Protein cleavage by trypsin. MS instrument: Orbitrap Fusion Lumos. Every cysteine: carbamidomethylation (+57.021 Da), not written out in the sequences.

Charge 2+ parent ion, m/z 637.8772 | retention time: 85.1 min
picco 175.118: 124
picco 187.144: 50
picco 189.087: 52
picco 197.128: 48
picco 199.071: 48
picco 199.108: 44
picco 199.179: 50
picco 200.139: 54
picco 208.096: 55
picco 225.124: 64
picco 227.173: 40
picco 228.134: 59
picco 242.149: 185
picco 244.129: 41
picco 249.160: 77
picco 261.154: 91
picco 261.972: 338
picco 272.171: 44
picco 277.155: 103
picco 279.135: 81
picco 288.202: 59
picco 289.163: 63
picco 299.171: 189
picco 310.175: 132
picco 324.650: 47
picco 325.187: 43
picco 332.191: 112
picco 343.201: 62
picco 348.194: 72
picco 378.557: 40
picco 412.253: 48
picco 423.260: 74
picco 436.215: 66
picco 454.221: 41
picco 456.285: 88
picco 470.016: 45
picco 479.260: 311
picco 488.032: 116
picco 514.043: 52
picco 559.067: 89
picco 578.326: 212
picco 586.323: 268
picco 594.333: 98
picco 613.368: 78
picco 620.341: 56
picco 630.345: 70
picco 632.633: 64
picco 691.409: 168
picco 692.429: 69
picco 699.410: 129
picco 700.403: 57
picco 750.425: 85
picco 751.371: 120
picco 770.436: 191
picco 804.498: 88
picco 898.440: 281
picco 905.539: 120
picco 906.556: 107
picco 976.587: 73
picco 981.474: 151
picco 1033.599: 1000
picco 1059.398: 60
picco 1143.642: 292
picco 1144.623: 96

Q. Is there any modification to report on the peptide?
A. No modifications to list.

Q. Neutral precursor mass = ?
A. Neutral mass: 1273.740 Da; formula: (m/z − 1.00728) × 2.

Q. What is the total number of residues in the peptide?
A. Its length is 12 residues.

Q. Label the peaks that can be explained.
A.
y2 +NK 261.154
y3 +A 332.191
y4 +F 479.260
y5 +V 578.326
y6 +L 691.409
y7 +L 804.498
y8 +T 905.539
y9 +A 976.587
y10 +G 1033.599
b2 +LQ 242.149
b3 +G 299.171
y2-NH3 244.129
y11-H2O 1143.642
y11-NH3 1144.623
b2-NH3 225.124
internal-LL-CO 199.179
internal-LL 227.173

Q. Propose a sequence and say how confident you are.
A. LQGATLLVFANK 0.99